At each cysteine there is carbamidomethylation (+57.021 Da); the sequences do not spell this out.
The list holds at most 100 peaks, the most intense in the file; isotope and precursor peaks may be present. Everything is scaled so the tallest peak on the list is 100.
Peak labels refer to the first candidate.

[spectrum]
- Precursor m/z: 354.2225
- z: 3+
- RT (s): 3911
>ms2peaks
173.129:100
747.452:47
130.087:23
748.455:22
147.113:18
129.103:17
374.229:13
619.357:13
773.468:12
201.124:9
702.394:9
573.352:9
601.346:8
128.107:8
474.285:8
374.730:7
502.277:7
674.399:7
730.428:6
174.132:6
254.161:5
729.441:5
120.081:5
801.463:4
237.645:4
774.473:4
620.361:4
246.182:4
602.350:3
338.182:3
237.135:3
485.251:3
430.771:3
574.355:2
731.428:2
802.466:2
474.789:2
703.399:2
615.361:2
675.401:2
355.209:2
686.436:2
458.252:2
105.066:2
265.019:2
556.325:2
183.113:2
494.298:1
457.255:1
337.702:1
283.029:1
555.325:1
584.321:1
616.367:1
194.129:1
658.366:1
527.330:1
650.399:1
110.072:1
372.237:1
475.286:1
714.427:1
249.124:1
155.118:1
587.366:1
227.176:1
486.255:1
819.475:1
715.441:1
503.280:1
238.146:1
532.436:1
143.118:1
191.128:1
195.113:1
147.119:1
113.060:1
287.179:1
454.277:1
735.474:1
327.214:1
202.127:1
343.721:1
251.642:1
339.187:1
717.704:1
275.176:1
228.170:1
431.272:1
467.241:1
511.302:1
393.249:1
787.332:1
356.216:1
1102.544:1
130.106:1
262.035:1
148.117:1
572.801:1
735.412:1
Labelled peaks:
- 147.113: y1 +K
- 246.182: y2 +V
- 393.249: y3 +F
- 494.298: y4 +T
- 650.399: y5 +R
- 747.452: y6 +P
- 374.229: y6++
- 430.771: y7++ +I
- 474.285: y8++ +S
- 201.124: b2 +IS
- 129.103: y1-H2O
- 130.087: y1-NH3
- 228.170: y2-H2O
- 729.441: y6-H2O
- 730.428: y6-NH3
- 183.113: b2-H2O
- 275.176: b5-H2O++
- 173.129: a2
- 249.124: internal-TF
- 254.161: internal-PR
- 355.209: internal-PRT
- 454.277: internal-SIPR
- 502.277: internal-PRTF
- 601.346: internal-PRTFV
- 120.081: imm. F
- 130.106: y1-H2O M+1
- 148.117: y1 M+1
- 174.132: a2 M+1
- 202.127: b2 M+1
- 356.216: internal-PRT M+1
- 374.730: y6++ M+1
- 431.272: y7++ M+1
- 474.789: y8++ M+1
- 503.280: internal-PRTF M+1
- 602.350: internal-PRTFV M+1
- 731.428: y6-NH3 M+1
- 748.455: y6 M+1
Candidate: ISIPRTFVK
Reliability: confident, 99%
PTMs: none; Formula: C50H85N13O12; Calculated monoisotopic mass: 1059.6441 Da; Precursor mass error: +1.5 ppm; Intensity explained: 72%; Bonds covered: 8 of 8; From protein: F-actin-uncapping protein LRRC16A (Carmil1, Q6EDY6); Order not fixed by the main ion series: none

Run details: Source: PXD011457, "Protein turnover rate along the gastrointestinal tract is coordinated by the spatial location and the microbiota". Source species: Mus musculus. Sample details: fraction: SAX fraction pH 11. Proteins were digested with trypsin. Method used for fragmentation: HCD.